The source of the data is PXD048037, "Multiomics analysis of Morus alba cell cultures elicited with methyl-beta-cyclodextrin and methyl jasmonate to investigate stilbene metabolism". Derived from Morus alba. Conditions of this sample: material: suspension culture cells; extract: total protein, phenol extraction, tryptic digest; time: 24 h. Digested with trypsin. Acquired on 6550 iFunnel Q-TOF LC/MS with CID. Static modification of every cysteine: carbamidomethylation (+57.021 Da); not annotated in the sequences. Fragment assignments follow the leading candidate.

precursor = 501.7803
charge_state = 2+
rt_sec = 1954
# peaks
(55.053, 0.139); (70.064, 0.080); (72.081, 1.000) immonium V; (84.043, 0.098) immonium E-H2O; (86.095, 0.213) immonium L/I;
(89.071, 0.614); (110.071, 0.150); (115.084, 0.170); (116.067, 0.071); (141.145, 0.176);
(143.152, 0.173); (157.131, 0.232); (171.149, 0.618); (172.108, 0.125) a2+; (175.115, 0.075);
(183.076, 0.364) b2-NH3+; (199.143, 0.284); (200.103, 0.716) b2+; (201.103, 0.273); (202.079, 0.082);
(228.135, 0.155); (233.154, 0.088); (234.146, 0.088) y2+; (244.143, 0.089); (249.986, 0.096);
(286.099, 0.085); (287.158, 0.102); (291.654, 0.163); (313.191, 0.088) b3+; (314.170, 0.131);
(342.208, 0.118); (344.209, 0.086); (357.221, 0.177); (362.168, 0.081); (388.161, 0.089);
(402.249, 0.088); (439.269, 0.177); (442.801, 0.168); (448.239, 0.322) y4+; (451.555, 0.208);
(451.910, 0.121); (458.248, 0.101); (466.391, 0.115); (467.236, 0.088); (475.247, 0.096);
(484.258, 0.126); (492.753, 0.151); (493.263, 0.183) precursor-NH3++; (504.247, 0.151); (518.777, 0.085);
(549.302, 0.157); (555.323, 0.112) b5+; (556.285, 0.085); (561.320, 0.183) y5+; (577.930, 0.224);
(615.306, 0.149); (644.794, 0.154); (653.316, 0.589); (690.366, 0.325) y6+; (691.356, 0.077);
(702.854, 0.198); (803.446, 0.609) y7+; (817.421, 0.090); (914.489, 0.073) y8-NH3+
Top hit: AQLEIVDSK - 98%
Formula: C43H75N11O16
Backbone bonds with an ion: 5 of 8
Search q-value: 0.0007
Residues whose order the peaks leave open: A1-Q2, V6-D7, S8-K9